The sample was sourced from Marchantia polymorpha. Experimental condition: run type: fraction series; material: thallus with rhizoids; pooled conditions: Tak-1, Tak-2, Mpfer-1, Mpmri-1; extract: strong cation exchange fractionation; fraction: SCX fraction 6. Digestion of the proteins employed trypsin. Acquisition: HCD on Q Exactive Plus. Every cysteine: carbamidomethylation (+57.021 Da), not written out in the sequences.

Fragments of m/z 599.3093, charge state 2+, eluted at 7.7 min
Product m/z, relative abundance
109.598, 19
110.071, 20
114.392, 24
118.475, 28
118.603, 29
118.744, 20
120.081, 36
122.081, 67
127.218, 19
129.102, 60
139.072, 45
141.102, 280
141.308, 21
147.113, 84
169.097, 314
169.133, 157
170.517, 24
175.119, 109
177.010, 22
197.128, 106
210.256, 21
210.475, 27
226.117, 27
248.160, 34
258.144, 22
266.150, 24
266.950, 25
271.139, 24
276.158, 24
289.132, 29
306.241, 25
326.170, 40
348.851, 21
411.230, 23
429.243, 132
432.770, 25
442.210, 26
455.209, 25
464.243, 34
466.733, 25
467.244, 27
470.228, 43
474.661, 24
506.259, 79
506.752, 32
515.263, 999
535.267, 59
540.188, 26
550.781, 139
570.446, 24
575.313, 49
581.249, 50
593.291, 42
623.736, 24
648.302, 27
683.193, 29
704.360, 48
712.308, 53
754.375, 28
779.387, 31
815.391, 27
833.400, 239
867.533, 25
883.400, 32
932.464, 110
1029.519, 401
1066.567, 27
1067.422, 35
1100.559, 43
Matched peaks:
147.11,y1
276.16,y2
575.31,y5
704.36,y6
833.40,y7
932.46,y8
466.73,y8++
1029.52,y9
515.26,y9++
1100.56,y10
550.78,y10++
169.10,b2
266.15,b3
129.10,y1-H2O
258.14,y2-H2O
815.39,y7-H2O
506.26,y9-H2O++
506.75,y9-NH3++
141.10,a2
169.13,int. PV-CO
197.13,int. PV
326.17,int. PVE
Proposed sequence: PAPVEENGKEK
Conf.: 99%
PTMs: none; Chemical formula: C51H84N14O19; Precursor error: +0.3 ppm; Matched intensity: 68%; Measured neutral mass: 1196.604 Da